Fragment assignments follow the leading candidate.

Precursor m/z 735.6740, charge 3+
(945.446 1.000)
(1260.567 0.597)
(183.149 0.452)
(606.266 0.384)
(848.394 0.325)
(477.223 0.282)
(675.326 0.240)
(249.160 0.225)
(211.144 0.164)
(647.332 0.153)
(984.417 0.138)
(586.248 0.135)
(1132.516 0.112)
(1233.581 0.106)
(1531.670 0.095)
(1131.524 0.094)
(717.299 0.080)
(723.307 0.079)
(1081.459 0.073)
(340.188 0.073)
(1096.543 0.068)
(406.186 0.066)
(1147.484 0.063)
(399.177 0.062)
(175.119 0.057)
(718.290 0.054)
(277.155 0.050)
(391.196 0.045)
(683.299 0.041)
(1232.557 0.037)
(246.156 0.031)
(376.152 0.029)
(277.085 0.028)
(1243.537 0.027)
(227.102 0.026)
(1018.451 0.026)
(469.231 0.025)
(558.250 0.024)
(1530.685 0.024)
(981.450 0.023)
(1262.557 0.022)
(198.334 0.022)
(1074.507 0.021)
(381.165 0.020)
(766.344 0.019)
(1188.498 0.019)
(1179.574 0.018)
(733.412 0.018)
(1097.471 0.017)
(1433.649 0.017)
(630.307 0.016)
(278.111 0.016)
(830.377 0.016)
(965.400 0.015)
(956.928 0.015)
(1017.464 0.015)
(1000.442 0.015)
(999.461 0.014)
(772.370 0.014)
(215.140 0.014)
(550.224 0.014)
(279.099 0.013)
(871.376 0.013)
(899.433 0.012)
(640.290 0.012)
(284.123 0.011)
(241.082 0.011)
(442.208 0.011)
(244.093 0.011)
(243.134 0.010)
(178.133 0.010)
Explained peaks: y1 (175.119); internal PI-CO (183.149); internal PI (211.144); internal IE-CO (215.140); internal EP (227.102); internal IE (243.134); internal GGE (244.093); y2 (246.156); a2 (249.160); b2 (277.155); internal YN (278.111); internal GEP (284.123); internal EPI (340.188); b3 (391.196); internal NFH (399.177); y3 (406.186); internal EPIE (469.231); y4 (477.223); y11-NH3²⁺ (586.248); y5 (606.266); a5 (647.332); b5 (675.326); y6-H2O (717.299); y6-NH3 (718.290); b6 (772.370); y7-H2O (830.377); y7 (848.394); y8 (945.446); b9-H2O (999.461); b9-NH3 (1000.442); b9 (1017.464); b10 (1074.507); b11 (1131.524); b12-NH3 (1243.537); b12 (1260.567); y14 (1433.649); y15 (1530.685)
Candidate peptides:
* LYNFHPGSTGGEPIEEAC(+57.02)AR | 99%
Theoretical neutral mass: 2203.9957 Da
Precursor mass error: +2.0 ppm
Matched intensity: 80%
Source protein: Apurinic-apyrimidinic endonuclease 1 (SMACR_00377, A0A8S8ZLB2)
Position in protein: 228-247
Species: Sordaria macrospora
Observed mass: 2204.000 Da
Order not shown by the fragments: L1-Y2, F4-H5, G7-T9, I14-E15

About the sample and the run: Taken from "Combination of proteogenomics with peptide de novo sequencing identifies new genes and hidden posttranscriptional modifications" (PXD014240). Organism: Sordaria macrospora. Conditions of this sample: strain: R19027 (wild type); genotype: wild type; genome: PRJNA391581; material: mycelium; time: 7 days; medium: BMM liquid medium; method: trypsin digestion, pH 8. The peptides result from digestion with trypsin.